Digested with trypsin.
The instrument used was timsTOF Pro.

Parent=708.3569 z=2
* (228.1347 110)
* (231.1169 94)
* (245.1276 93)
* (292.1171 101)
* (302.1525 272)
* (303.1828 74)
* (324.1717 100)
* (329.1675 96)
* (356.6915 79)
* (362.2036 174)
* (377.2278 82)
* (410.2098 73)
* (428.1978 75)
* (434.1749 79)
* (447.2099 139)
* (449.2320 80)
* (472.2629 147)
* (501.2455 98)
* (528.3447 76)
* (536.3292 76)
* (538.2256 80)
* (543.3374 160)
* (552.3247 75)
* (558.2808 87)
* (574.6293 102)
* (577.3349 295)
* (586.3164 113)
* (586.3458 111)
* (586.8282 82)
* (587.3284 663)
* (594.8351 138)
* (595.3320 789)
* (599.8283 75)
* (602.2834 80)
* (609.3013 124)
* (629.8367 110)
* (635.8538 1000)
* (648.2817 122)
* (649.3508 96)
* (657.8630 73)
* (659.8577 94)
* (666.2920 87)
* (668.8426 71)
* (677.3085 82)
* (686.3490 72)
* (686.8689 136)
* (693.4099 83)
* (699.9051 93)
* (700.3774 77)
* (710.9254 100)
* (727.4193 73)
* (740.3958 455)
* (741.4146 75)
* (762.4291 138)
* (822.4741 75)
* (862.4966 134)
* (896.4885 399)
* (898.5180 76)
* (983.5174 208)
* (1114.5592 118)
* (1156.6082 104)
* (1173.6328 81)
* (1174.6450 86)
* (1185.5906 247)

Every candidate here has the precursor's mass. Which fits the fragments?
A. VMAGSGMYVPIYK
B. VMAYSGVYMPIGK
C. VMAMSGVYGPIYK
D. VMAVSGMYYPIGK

Option C: VMAMSGVYGPIYK. Count the b and y ions that match: 4 for A, 4 for B, 8 for C and 6 for D.

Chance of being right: 99%
Matched peaks: y5 (577.3349), y6 (740.3958), y8 (896.4885), y9 (983.5174), y10 (1114.5592), y11 (1185.5906), b2 (231.1169), b3 (302.1525)